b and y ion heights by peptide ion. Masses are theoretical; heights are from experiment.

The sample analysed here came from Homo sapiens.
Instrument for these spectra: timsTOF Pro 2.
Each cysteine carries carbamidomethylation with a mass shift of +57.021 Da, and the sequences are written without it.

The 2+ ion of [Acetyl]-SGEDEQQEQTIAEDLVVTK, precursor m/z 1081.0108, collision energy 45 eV
316.114 69 b3
347.229 71 y3
431.141 63 b4
446.297 64 y4
559.381 48 y5
560.183 76 b5
674.408 92 y6
688.242 44 b6
803.451 51 y7
816.301 50 b7
874.488 100 y8
945.343 48 b8
1216.678 12 y11
1287.534 39 b11
1345.721 37 y12
1358.571 36 b12

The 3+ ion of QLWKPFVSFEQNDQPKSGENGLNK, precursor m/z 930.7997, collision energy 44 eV
366.188 62 y7²⁺
473.751 90 y9²⁺
674.347 53 y6
695.861 99 b11²⁺
700.842 15 y13²⁺
731.368 87 y7
764.871 100 y14²⁺
874.426 70 b14²⁺
1275.125 96 y22²⁺
1390.715 39 b11
1400.676 54 y13

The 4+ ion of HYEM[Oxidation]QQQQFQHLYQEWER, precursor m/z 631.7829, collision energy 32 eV
301.130 50 b2
304.162 26 y2
353.137 100 b5²⁺
430.172 59 b3
490.241 45 y3
512.248 44 y7²⁺
577.208 70 b4
580.778 74 y8²⁺
619.283 17 y4
644.807 42 y9²⁺
705.266 97 b5
718.341 56 y10²⁺
747.342 46 y5
751.318 45 b11²⁺
782.371 79 y11²⁺
833.325 42 b6
846.400 68 y12²⁺
889.391 19 b13²⁺
910.405 66 y6
910.429 51 y13²⁺
961.383 57 b7
1023.489 38 y7
1160.548 21 y8
1288.607 28 y9

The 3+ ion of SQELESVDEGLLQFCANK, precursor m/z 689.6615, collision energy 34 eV
345.140 64 b3
384.179 55 y6²⁺
440.721 100 y7²⁺
458.225 76 b4
492.223 61 y4
587.267 71 b5
639.292 38 y5
674.299 63 b6
767.350 42 y6
773.368 51 b7
880.435 49 y7
1050.540 35 y9
1074.459 43 b10

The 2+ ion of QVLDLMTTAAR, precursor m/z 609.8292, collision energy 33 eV
246.156 81 y2
418.241 49 y4
456.245 62 b4
519.289 100 y5
650.329 28 y6
700.370 43 b6
763.413 57 y7
801.417 67 b7
878.440 43 y8
973.502 30 b9
991.524 55 y9
1090.593 35 y10

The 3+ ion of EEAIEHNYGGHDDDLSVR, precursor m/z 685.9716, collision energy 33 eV
330.130 39 b3
443.214 54 b4
474.303 31 y4
478.725 79 y8²⁺
507.236 61 y9²⁺
572.256 29 b5
589.330 40 y5
617.278 4 y11²⁺
619.265 53 b11²⁺
674.300 48 y12²⁺
704.357 50 y6
742.829 100 y13²⁺
807.351 40 y14²⁺
819.384 29 y7
823.358 63 b7
863.893 36 y15²⁺
899.411 55 y16²⁺
956.443 41 y8
1070.486 23 y10
1100.464 31 b10

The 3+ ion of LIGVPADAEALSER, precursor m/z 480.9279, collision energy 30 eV
284.197 83 b3
383.265 55 b4
391.194 93 y3
480.318 86 b5
504.278 100 y4
551.355 84 b6
575.315 92 y5
704.357 73 y6
775.394 46 y7
866.462 49 b9
890.421 59 y8
937.499 33 b10
961.458 31 y9

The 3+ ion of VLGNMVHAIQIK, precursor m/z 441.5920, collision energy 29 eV
260.197 59 y2
388.255 76 y3
470.276 40 y8²⁺
501.340 54 y4
527.297 49 y9²⁺
555.808 77 y10²⁺
572.377 36 y5
612.350 59 y11²⁺
709.436 55 y6
808.504 38 y7
939.544 100 y8

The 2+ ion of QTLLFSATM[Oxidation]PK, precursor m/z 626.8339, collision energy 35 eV
244.166 94 y2
456.282 44 b4
492.249 77 y4
563.286 76 y5
650.318 72 y6
797.386 70 y7
910.470 100 y8
1023.554 68 y9

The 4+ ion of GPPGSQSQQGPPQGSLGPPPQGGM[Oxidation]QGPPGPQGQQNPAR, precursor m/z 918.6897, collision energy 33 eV
309.156 67 b4
457.252 21 y4
524.246 36 b6
585.310 38 y5
623.818 100 y12²⁺
652.329 51 y13²⁺
739.337 29 b8
867.396 20 b9
924.417 18 b10
959.453 31 y19²⁺
1052.523 12 y10
1056.506 40 y21²⁺
1085.016 56 y22²⁺
1213.585 31 y25²⁺
1246.581 25 b13

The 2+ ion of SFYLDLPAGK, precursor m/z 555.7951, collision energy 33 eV
235.108 8 b2
398.171 8 b3
485.308 5 y5
511.255 11 b4
600.335 100 y6
713.419 21 y7
836.419 3 b7
876.483 24 y8